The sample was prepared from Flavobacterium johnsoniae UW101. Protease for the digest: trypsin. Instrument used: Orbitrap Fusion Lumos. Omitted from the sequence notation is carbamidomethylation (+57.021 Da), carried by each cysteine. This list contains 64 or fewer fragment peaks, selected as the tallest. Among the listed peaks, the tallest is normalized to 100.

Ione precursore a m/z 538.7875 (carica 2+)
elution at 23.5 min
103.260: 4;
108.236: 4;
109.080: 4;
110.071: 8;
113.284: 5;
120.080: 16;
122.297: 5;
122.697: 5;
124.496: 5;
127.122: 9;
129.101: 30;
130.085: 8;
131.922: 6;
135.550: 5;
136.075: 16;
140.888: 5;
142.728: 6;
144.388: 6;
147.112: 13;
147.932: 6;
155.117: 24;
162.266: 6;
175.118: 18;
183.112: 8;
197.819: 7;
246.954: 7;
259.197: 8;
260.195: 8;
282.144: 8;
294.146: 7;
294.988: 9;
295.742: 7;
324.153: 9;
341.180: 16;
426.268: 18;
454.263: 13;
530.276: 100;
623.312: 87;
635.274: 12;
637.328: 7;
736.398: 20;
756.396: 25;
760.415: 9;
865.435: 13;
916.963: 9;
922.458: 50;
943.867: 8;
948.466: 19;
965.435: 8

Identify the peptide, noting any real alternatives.
1. (+26.02)-KGEIPTSYR (confidence 90%)

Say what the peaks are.
a1 at 127.122; imm Y at 136.075; b1 at 155.117; y1 at 175.118; b3-NH3 at 324.153; b3 at 341.180; a4 at 426.268; b4 at 454.263; parent-NH3 2+ at 530.276; y5 at 623.312; y6 at 736.398; y7 at 865.435; y8 at 922.458

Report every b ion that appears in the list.
b1, b3 and b4.

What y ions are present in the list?
y1, y5, y6, y7 and y8.

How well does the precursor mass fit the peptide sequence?
The theoretical value, m/z 538.7904, yields a relative error of -5.3 ppm.

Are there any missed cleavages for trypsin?
The chain stayed uncut after K1, which makes 1.